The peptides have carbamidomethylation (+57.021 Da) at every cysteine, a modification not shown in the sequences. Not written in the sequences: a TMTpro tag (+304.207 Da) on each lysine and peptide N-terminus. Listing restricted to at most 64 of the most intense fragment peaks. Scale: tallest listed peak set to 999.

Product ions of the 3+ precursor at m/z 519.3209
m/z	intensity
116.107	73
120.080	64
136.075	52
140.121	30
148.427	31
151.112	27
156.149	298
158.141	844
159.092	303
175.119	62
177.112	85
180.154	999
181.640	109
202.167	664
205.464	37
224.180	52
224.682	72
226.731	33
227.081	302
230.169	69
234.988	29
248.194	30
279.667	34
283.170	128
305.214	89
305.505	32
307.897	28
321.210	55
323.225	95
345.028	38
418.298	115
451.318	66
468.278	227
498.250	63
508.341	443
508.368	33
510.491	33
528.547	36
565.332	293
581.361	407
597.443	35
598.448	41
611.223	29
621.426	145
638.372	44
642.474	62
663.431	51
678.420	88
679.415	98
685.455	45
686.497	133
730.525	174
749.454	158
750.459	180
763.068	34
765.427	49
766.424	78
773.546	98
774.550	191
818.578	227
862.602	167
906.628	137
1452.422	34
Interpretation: LM[Oxidation]LAWIGK
Match confidence: 99%
Also possible: nothing close
PTMs: oxidation on M2
Chemical formula: C61[13C]14H124N12[15N]4O16S
Share of listed intensity explained: 20%
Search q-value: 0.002
Stretches of unproven order: none
Matched peaks: y2 (508.341), imm W (159.092), b2 (565.332), b4 (749.454), y3 (621.426), b1 (418.298), tag ion (305.214), b3 (678.420), y1 (451.318), b4-64 (685.455)

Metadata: The enzyme used for digestion was trypsin. Analysis was carried out on Orbitrap Exploris 480. The peak lists were processed by MaxQuant, which moves fragments of known charge to their 1+ m/z.